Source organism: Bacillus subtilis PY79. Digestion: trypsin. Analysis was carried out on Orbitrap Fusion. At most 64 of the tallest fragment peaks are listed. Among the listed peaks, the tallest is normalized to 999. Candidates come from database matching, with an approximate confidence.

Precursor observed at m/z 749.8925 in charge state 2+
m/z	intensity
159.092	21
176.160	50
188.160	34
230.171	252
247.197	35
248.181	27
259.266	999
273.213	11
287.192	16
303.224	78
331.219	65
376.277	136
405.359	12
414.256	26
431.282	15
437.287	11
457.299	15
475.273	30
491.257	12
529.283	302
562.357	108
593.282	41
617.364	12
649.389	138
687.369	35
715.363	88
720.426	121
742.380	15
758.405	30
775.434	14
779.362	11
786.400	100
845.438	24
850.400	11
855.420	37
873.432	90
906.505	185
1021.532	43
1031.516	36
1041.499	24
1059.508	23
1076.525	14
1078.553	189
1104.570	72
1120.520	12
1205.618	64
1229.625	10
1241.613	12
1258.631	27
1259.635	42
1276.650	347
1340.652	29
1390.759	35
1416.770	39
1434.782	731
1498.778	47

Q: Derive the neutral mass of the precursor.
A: 1497.770 Da, from (m/z − 1.00728) × 2.

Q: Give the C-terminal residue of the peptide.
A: Residue: lysine (K).

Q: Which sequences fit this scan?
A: [+229.1629]-TM[+15.9949]DWASWK[+229.1629]
Posterior probability: 99%

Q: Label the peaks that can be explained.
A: 376.28 [y1]; 562.36 [y2]; 649.39 [y3]; 720.43 [y4]; 906.51 [y5]; 1021.53 [y6]; 331.22 [b1]; 593.28 [b3]; 779.36 [b4]; 850.40 [b5]; 1104.57 [y7-CH4SO]; 414.26 [b2-CH4SO]; 529.28 [b3-CH4SO]; 715.36 [b4-CH4SO]; 786.40 [b5-CH4SO]; 873.43 [b6-CH4SO]; 1059.51 [b7-CH4SO]; 303.22 [a1]; 1498.78 [prec]; 159.09 [immonium W]; 230.17 [cleaved tag]

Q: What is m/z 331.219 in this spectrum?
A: Peak m/z 331.219 -> b1: the first residue (T), charge 1+.

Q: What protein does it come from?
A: Coproheme decarboxylase (chdC, P39645), residues 25 to 32.